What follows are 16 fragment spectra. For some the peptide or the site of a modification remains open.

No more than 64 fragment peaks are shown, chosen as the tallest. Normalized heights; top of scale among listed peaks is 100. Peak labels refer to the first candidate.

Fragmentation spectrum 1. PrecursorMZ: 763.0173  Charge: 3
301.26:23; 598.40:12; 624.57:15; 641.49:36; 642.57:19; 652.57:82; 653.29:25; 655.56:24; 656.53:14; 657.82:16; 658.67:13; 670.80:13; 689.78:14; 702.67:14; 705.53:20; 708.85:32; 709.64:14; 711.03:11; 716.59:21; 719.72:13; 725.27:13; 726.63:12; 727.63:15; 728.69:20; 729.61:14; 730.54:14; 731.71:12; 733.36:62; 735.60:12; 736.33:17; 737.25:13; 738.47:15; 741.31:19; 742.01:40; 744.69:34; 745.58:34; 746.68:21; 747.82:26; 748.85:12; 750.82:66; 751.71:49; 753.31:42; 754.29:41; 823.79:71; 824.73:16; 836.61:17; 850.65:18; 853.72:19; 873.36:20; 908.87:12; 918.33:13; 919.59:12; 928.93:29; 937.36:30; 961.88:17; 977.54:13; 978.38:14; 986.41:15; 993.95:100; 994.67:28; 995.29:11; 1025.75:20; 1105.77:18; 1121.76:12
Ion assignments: y6 at 705.53; y14++ at 823.79; y15++ at 873.36; y16++ at 937.36; y17++ at 993.95; y18+++ at 708.85; b2 at 301.26; b5 at 641.49; b6 at 738.47; b11++ at 670.80; b5 isotope at 642.57
Possible identities:
1. YHLQVPWDDN(+0.98)ANKPHAYM(+15.99)A | 0.70
2. YHLQVPWDDNAN(+0.98)KPHAYM(+15.99)A | 0.20

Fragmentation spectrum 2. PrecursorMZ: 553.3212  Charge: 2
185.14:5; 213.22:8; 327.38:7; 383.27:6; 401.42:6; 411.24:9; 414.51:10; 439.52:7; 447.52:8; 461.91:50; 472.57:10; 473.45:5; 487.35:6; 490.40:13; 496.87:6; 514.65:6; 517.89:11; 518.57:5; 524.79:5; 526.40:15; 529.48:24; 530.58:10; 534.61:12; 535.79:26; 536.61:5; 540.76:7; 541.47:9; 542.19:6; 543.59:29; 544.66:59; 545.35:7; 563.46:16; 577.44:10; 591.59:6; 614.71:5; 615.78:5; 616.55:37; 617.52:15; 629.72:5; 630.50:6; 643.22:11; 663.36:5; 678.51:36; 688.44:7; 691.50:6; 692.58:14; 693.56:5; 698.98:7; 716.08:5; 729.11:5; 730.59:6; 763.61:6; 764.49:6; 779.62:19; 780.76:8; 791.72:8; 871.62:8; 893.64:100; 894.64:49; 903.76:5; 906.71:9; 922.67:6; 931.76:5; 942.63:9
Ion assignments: y3 at 401.42; y4 at 472.57; y5 at 529.48; y6 at 616.55; y7 at 779.62; y8 at 893.64; y8++ at 447.52; y9++ at 496.87; b2 at 213.22; b3 at 327.38; b4 at 490.40; b5 at 577.44; b9 at 931.76; b7-NH3 at 688.44; precursor-H2O++ at 544.66; y5 isotope at 530.58; y6 isotope at 617.52; y7 isotope at 780.76; y8 isotope at 894.64
Possible identities:
1. IVNYSGALLR | 0.99
PTMs: none; Explained intensity: 48%; Order taken from the database: none

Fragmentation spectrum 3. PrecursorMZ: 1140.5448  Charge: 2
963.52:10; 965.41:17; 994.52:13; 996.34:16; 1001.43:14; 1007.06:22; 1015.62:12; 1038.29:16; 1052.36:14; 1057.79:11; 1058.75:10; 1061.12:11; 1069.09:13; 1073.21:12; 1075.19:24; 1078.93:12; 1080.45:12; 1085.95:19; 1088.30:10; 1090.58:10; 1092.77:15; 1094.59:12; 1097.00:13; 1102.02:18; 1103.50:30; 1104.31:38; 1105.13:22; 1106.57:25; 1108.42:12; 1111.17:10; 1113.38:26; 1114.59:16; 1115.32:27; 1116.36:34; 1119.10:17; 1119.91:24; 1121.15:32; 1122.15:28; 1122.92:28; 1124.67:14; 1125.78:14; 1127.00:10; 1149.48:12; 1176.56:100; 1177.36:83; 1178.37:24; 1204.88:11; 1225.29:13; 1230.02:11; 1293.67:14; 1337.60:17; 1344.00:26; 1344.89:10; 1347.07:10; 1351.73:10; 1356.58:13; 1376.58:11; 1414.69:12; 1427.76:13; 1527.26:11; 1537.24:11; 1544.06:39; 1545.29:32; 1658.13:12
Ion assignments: y14 at 1544.06; b8 at 963.52; b11 at 1337.60
Possible identities:
1. ETYTQNPELFNELANGQSPK | 0.45
2. something unlisted | 0.55

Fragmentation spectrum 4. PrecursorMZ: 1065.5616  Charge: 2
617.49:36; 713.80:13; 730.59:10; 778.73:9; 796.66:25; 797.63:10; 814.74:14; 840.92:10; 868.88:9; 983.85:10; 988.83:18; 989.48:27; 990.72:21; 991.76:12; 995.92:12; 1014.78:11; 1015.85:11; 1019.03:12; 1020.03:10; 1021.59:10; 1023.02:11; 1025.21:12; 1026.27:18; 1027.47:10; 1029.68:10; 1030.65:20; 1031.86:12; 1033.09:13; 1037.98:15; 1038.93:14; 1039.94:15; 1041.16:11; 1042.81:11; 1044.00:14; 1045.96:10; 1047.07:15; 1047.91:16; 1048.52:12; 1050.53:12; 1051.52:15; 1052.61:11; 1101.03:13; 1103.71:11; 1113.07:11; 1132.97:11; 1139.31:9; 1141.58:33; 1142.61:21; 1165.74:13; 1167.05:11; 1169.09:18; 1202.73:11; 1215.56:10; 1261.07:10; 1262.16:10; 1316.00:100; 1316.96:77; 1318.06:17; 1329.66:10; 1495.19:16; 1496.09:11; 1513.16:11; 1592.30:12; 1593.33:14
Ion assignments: y5 at 617.49; y6 at 730.59; y11 at 1316.00; b8 at 814.74; b14 at 1513.16; b8-H2O at 796.66; y11 isotope at 1316.96
Possible identities:
1. ALQGTETIPEVFLLPESER selected as M+1 | 0.55
2. something unlisted | 0.45

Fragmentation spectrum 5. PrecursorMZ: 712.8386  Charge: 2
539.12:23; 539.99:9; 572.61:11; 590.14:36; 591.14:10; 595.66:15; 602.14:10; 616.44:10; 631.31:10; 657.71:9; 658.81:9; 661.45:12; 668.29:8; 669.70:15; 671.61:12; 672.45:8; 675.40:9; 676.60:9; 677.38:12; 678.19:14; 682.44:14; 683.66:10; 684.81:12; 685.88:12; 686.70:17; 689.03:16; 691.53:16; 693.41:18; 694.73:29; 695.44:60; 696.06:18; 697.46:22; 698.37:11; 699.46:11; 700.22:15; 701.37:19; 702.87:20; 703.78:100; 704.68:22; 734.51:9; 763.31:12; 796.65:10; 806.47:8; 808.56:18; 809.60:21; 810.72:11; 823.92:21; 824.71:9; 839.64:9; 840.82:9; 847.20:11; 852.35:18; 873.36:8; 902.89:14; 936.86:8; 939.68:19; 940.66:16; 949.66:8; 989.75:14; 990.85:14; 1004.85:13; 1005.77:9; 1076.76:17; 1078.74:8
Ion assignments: y6 at 590.14; y7 at 661.45; y8 at 808.56; y9 at 939.68; y10 at 1076.76; b5 at 616.44; b8 at 949.66; a7 at 806.47; precursor-H2O++ at 703.78; y6 isotope at 591.14
Possible identities:
1. SFLHMFADADAAK selected as M+1 | 0.98
PTMs: none; Explained intensity: 24%; Order taken from the database: S1-L3, A9-K13

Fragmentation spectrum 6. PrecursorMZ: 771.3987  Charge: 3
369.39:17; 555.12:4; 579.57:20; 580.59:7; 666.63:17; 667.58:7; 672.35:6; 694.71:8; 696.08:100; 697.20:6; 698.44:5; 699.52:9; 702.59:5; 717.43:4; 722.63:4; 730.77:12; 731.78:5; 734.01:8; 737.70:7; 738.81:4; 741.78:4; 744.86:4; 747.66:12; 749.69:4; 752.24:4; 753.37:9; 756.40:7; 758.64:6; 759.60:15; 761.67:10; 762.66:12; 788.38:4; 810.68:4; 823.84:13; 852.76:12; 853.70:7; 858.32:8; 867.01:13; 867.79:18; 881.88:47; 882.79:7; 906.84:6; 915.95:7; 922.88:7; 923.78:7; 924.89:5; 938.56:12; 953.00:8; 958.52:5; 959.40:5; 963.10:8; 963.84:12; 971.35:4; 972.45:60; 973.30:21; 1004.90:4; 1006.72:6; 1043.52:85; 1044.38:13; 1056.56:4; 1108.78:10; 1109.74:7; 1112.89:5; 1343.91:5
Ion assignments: y3 at 369.39; y5 at 579.57; y6 at 666.63; y7 at 737.70; y8 at 852.76; y9 at 923.78; b10 at 1112.89; b13++ at 730.77; b15++ at 823.84; b16++ at 867.01; b18++ at 972.45; y14-H2O++ at 734.01; b7-NH3 at 810.68; b18-H2O++ at 963.10; y5 isotope at 580.59; y6 isotope at 667.58; y8 isotope at 853.70
Possible identities:
1. KIDEIVEDAVEFADASPLPPR selected as M+1 | 0.75
2. something unlisted | 0.25

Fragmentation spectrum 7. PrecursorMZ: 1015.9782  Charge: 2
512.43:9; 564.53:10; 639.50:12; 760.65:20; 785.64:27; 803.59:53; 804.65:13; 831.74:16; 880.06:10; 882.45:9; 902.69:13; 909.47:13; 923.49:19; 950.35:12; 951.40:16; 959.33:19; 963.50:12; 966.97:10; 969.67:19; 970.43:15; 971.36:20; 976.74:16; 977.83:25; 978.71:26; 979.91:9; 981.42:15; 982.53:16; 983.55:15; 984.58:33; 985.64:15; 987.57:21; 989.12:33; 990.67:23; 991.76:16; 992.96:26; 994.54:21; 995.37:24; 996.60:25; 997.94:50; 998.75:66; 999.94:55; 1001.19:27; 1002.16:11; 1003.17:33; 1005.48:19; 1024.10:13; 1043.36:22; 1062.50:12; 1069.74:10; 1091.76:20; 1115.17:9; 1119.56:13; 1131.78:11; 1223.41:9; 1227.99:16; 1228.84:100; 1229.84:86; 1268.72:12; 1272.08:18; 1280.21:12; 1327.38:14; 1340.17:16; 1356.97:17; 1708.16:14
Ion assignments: y5 at 564.53; y7 at 760.65; y8 at 831.74; y11 at 1131.78; y12 at 1228.84; y13 at 1356.97; y16 at 1708.16; b5 at 512.43; b7 at 803.59; b7-H2O at 785.64; b8-H2O at 882.45; b7 isotope at 804.65; y12 isotope at 1229.84
Possible identities:
1. VSHTSYQPN(+0.98)GQAPVSSTNR | 0.80
2. VSHTSYQPNGQ(+0.98)APVSSTNR | 0.15

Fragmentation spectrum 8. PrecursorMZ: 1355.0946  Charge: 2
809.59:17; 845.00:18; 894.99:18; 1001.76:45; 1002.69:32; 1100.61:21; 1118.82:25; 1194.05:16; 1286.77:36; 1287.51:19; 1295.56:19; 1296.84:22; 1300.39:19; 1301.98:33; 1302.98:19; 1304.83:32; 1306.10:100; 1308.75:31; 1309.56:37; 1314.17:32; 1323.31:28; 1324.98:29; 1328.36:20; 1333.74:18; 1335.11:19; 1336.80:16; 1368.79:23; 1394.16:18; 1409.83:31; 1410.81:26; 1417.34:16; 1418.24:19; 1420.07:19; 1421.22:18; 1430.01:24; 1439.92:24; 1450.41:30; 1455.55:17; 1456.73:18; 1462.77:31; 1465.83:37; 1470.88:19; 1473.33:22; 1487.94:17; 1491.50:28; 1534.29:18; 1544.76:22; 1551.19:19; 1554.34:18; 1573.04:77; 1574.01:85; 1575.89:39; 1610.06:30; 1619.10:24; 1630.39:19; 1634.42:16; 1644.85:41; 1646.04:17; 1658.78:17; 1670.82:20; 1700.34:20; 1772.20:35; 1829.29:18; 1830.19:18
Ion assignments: y16 at 1304.83; y20 at 1573.04; y23 at 1772.20; y24 at 1829.29; b9 at 809.59; b14-H2O at 1118.82; y20 isotope at 1574.01; y24 isotope at 1830.19
Possible identities:
1. M(+15.99)YQGGGGAAAGGAAPGGGAGFGGGSGGSDGPGPK selected as M+1 | 0.35
2. something unlisted | 0.65

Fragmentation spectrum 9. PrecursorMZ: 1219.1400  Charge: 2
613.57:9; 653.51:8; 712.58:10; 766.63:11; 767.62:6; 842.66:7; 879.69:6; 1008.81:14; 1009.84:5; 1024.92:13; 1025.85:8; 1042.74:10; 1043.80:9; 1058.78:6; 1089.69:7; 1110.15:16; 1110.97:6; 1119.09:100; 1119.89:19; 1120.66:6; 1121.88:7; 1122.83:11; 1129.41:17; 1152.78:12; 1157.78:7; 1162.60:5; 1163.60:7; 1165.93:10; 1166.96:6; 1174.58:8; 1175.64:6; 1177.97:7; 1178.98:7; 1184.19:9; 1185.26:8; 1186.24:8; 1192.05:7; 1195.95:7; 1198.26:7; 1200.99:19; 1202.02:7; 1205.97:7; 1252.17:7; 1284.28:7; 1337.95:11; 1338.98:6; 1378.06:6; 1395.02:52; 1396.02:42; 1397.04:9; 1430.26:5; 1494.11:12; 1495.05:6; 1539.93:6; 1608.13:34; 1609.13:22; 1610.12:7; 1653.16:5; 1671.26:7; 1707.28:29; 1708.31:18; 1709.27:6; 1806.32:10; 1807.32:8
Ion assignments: y6 at 653.51; y7 at 766.63; y8 at 879.69; y9 at 1008.81; y10 at 1121.88; y12 at 1337.95; y13 at 1395.02; y14 at 1494.11; y15 at 1608.13; y16 at 1707.28; y17 at 1806.32; b10 at 1042.74; b16 at 1671.26; y11-NH3 at 1205.97; y13-NH3 at 1378.06; b6-H2O at 613.57; b7-H2O at 712.58; b10-H2O at 1024.92; b16-H2O at 1653.16; y7 isotope at 767.62; y9 isotope at 1009.84; y12 isotope at 1338.98; y13 isotope at 1396.02; y14 isotope at 1495.05; y15 isotope at 1609.13; y16 isotope at 1708.31; y17 isotope at 1807.32
Possible identities:
1. SIPDAFVVNVGDTIEILTNGAYK selected as M+1 | 0.95
PTMs: none; Explained intensity: 48%; Order taken from the database: S1-F6, D12-T13, T18-K23

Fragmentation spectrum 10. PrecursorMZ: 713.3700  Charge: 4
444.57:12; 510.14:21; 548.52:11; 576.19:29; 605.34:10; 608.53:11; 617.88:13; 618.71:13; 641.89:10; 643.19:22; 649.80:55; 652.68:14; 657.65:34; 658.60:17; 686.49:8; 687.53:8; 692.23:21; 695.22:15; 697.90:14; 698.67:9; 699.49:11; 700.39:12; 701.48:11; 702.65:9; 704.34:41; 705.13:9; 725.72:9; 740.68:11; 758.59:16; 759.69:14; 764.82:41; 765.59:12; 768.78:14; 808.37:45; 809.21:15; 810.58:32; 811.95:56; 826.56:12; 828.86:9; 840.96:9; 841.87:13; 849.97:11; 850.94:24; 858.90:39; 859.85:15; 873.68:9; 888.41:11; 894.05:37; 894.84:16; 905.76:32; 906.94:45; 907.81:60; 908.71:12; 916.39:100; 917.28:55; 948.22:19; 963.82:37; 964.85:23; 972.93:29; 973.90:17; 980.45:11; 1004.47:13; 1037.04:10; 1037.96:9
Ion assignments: y15++ at 808.37; y16++ at 858.90; y17++ at 916.39; y18++ at 972.93; b12++ at 617.88; b9-NH3 at 888.41; y14++ or y21+++ at 764.82
Possible identities:
1. KAVDSGVTFLDTSDVYGPHTN(+0.98)EVLVGK selected as M+1 | 0.85
2. something unlisted | 0.15
PTMs: deamidation on N21; Explained intensity: 20%; Order taken from the database: K1-F9, S13-K27

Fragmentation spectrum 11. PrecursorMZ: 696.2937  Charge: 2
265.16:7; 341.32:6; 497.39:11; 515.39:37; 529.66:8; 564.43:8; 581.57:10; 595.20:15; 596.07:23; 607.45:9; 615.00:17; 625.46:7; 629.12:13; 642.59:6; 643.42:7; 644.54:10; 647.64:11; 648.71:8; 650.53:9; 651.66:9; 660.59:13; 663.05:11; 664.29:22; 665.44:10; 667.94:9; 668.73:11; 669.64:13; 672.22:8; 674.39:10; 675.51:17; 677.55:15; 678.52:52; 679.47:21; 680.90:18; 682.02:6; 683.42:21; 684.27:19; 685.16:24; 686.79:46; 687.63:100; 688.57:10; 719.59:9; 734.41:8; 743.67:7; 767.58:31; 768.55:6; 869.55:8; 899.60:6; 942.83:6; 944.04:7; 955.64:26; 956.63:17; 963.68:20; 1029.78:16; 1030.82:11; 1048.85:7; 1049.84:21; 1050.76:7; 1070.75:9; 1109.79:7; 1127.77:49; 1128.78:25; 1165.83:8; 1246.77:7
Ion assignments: y5 at 581.57; y7 at 767.58; y9 at 955.64; y10 at 1070.75; y11 at 1127.77; y12++ at 615.00; b2 at 265.16; b6 at 625.46; y11-H2O at 1109.79; b6-H2O at 607.45; y5-NH3 or y11++ at 564.43; b7-H2O or y6-H2O at 678.52; precursor-H2O++ at 687.63; y7 isotope at 768.55; y9 isotope at 956.63; y11 isotope at 1128.78
Possible identities:
1. YTGN(+0.98)GMADEAAYK | 0.85
2. something unlisted | 0.15
PTMs: deamidation on N4; Explained intensity: 38%; Order taken from the database: G5-M6, A7-D8, E9-K13

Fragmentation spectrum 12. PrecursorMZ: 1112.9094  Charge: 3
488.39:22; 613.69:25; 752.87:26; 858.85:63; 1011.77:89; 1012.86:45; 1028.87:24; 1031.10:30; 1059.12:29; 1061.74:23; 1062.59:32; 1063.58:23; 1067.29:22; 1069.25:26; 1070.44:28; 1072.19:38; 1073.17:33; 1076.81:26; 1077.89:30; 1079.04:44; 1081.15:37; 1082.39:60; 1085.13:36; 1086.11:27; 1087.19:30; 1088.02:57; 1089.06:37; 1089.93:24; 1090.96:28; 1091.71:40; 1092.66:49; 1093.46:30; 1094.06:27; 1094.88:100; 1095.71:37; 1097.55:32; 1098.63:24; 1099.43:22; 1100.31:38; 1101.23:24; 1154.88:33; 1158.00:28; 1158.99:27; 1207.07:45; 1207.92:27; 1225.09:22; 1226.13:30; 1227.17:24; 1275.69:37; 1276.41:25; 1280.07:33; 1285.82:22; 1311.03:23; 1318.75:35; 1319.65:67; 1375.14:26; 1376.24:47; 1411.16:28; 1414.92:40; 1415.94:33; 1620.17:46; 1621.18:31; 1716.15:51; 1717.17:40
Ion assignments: y4 at 488.39; y10 at 1154.88; y11 at 1226.13; y11++ at 613.69; y13++ at 752.87; y15 at 1716.15; y15++ at 858.85; y18++ at 1028.87; y21++ at 1207.07; y23++ at 1318.75; y25++ at 1411.16; b12 at 1280.07; b15 at 1620.17; b24++ at 1311.03; b11-NH3 at 1076.81; y11 isotope at 1227.17; b15 isotope at 1621.18
Possible identities:
1. EGVQTAISHGLWLNIPDYDAPTQLVKPSER selected as M+2 | 0.60
2. EGVQTAISHGLWLNIPDYDAPTQ(+0.98)LVKPSER selected as M+1 | 0.20
3. EGVQTAISHGLWLN(+0.98)IPDYDAPTQLVKPSER selected as M+1 | 0.10

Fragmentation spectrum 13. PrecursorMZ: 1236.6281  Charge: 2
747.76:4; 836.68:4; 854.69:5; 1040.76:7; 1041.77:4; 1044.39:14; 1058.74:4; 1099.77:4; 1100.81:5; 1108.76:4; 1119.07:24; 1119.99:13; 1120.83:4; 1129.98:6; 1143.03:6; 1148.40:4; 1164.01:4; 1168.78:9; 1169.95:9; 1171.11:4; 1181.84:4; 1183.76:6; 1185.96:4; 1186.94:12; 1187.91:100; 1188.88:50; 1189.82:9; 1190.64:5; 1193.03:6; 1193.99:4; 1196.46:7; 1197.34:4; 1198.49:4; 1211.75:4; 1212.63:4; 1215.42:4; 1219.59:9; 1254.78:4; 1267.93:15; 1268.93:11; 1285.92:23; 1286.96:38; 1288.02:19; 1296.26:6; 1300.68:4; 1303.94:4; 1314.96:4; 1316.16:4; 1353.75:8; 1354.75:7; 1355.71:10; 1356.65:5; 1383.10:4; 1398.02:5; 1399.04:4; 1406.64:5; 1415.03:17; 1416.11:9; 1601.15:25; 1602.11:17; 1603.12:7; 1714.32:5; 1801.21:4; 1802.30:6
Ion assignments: y7 at 747.76; y11 at 1187.91; y12 at 1286.96; y13 at 1415.03; y14 at 1601.15; y16 at 1801.21; b10 at 1058.74; b11 at 1186.94; b12 at 1285.92; y13-NH3 at 1398.02; b9-H2O at 854.69; b10-H2O at 1040.76; b11-H2O at 1168.78; b12-H2O at 1267.93; b10-H2O isotope at 1041.77; y11 isotope at 1188.88; y12 isotope at 1288.02; y13-NH3 isotope at 1399.04; y13 isotope at 1416.11; y14 isotope at 1602.11
Possible identities:
1. SVEGVEASLWQVPETLSEDVLGK | 0.90
PTMs: none; Explained intensity: 58%; Order taken from the database: S1-A7, S8-L9, P13-L16, S17-K23

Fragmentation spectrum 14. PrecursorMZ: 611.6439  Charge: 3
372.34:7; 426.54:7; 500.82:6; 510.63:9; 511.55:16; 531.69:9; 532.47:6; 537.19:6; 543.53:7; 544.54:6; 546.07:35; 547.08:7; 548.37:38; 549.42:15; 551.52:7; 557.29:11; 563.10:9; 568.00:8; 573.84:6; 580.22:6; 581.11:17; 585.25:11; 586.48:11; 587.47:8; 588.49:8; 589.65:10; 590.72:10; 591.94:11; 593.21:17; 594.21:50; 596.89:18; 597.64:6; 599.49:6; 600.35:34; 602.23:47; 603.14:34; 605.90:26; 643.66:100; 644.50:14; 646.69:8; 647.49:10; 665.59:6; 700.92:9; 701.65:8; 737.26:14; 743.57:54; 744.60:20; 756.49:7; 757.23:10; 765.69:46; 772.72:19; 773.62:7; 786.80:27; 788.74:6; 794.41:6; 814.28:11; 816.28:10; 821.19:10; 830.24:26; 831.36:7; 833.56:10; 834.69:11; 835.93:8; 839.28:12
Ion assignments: y9 at 743.57; y9++ at 372.34; y11++ at 500.82; y13++ at 643.66; y14++ at 700.92; y15++ at 765.69; b4 at 548.37; b5 at 647.49; b6 at 833.56; b8++ at 546.07; b16++ at 830.24; b9++ or y12++ at 594.21; precursor-H2O+++ at 605.90; b4 isotope at 549.42; y9 isotope at 744.60
Possible identities:
1. FRQ(+0.98)DVWTRPGGGGGVSR | 0.95
PTMs: deamidation on Q3; Explained intensity: 44%; Order taken from the database: F1-R2, T7-R8, P9-S16

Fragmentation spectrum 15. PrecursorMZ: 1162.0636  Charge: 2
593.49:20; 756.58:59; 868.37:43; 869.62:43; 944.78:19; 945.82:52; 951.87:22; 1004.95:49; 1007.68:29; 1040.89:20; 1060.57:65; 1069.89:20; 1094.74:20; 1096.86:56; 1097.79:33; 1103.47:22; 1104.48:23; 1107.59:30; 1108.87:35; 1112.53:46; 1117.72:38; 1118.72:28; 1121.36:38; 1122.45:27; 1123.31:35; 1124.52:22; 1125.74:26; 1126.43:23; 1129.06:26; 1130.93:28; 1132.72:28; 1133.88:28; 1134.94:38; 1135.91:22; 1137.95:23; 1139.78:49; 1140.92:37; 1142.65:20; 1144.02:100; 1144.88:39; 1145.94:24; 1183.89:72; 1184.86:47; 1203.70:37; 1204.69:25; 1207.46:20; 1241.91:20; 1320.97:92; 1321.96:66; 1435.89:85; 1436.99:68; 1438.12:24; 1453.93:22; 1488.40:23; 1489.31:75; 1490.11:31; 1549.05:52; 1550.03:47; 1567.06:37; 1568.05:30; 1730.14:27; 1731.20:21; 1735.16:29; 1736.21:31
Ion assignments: y5 at 593.49; y6 at 756.58; y9 at 1096.86; y10 at 1183.89; y11 at 1320.97; y12 at 1435.89; y13 at 1549.05; y14 at 1735.16; y14++ at 868.37; y17++ at 1004.95; y19++ at 1112.53; b10 at 1139.78; b13 at 1453.93; b14 at 1567.06; b15 at 1730.14; y19-H2O++ at 1103.47; y9 isotope at 1097.79; b10 isotope at 1140.92; y10 isotope at 1184.86; y11 isotope at 1321.96; y12 isotope at 1436.99; y13 isotope at 1550.03; b14 isotope at 1568.05; b15 isotope at 1731.20; y14 isotope at 1736.21
Possible identities:
1. VSQGTDWLDHSNLLYAFEAR selected as M+1 | 0.98
PTMs: none; Explained intensity: 48%; Order taken from the database: S2-Q3, G4-D6, N12-L13, A16-R20

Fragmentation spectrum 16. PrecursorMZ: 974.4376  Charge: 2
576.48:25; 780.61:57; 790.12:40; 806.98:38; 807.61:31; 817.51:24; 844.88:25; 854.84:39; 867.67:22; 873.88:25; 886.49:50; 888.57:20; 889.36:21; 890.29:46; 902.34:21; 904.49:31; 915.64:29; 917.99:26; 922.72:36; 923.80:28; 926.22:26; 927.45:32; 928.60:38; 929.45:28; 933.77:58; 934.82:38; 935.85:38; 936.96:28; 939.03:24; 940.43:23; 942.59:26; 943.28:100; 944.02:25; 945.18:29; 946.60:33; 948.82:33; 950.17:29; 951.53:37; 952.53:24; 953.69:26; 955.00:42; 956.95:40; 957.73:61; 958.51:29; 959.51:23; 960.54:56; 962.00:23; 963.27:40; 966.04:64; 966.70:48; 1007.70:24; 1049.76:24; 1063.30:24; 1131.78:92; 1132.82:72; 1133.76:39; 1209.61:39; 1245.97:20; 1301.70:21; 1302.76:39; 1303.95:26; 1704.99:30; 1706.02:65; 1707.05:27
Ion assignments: y5 at 576.48; y8 at 927.45; y10 at 1131.78; y12 at 1301.70; y16++ at 889.36; y17++ at 939.03; b8 at 817.51; y10 isotope at 1132.82
Possible identities:
1. AVAEEM(+15.99)GLGFM(+31.99)GMGFQPK | 0.65
2. AVAEEM(+15.99)GLGFMGM(+31.99)GFQPK | 0.25

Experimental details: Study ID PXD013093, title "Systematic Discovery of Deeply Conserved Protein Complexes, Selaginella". Source organism: Selaginella moellendorffii. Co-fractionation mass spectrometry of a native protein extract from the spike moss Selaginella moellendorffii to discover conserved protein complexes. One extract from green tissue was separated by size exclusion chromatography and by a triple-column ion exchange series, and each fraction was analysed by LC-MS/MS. Proteins were proteolysed with trypsin. Spectra were acquired on Orbitrap Fusion Lumos. MS2 resolution: low (0.5 m/z tolerance).